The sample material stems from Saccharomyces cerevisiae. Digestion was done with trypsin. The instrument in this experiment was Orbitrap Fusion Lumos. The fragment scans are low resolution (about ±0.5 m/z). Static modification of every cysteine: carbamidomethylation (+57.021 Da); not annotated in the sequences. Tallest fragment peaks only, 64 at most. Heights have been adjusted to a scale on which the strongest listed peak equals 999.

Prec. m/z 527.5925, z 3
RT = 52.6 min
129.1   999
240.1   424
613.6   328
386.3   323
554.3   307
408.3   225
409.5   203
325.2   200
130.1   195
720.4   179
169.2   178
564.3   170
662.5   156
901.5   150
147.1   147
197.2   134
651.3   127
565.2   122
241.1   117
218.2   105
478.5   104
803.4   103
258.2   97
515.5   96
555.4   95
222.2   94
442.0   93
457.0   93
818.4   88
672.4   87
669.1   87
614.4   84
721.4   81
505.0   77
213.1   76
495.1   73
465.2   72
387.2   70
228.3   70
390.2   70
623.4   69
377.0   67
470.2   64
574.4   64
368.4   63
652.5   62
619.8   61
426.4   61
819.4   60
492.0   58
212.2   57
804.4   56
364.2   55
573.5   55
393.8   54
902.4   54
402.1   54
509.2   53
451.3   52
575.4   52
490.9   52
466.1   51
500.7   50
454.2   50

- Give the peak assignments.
  147.1: y1 +K, 218.2: y2 +A, 386.3: y4 +PA, 554.3: y6 +PA, 818.4: y8 +PS(+79.97), 662.5: y12²⁺, 442.0: y12³⁺, 258.2: b2 +KE, 454.2: b4 +PV, 129.1: y1-H2O, 623.4: y7-H3PO4, 720.4: y8-H3PO4, 901.5: y9-H3PO4, 451.3: y9-H3PO4²⁺, 515.5: y10-H3PO4²⁺, 240.1: b2-H2O, 465.2: b8-H3PO4²⁺, 669.1: b13-H3PO4²⁺, 564.3: y10²⁺ or b5-H2O, 613.6: y12-H3PO4²⁺ or y11²⁺, 387.2: y4 13C, 555.4: y6 13C, 819.4: y8 13C, 902.4: y9-H3PO4 13C

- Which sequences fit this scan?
  KEPVKT(+79.97)PS(+79.97)PAPAAK, probability 0.99

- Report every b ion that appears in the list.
  b2 and b4.

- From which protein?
  Actin-binding protein (ABP1, P15891), residues 176 to 189.